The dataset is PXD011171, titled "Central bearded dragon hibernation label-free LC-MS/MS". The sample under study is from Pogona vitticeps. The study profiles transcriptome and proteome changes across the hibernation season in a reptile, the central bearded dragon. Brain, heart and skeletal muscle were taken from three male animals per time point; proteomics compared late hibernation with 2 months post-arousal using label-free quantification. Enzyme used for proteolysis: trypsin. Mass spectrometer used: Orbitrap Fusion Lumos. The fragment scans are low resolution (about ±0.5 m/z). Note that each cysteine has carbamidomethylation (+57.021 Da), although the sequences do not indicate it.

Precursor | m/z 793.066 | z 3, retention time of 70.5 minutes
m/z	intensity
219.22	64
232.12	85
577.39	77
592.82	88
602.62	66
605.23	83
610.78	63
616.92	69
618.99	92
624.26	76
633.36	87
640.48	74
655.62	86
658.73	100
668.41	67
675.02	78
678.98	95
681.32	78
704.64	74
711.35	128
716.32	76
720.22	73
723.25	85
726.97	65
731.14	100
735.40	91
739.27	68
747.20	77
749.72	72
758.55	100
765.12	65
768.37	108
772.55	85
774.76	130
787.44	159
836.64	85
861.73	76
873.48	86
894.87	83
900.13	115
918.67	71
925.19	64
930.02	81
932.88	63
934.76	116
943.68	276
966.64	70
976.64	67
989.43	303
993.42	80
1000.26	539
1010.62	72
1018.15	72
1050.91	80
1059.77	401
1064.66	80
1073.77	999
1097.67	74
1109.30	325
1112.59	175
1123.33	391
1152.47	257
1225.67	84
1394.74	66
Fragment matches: 232.12 y2; 735.40 y6; 1112.59 y9; 1225.67 y10; 1018.15 y17^2+; 711.35 b7; 989.43 b9; 1152.47 b10; 633.36 b11^2+; 1394.74 b12; 900.13 b15^2+; 943.68 b16^2+; 1000.26 b17^2+; 1073.77 b18^2+; 1123.33 b19^2+; 624.26 b11-18^2+; 1064.66 b18-18^2+
First choice: GRELPSAYDYIEFTRSLFVN
Estimated confidence: 99%
Mods: none; Chemical formula: C109H161N27O33; Explained intensity: 46%; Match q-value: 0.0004; Protein: Spectrin alpha chain, non-erythrocytic 1 isoform X1 (SPTAN1, A0ABM5F608); Protein positions: 2491-2510; Taxon: Pogona vitticeps; Precursor neutral mass: 2376.176 Da; Order not shown by the fragments: G1-E3, L4-A7, Y8-D9, F13-T14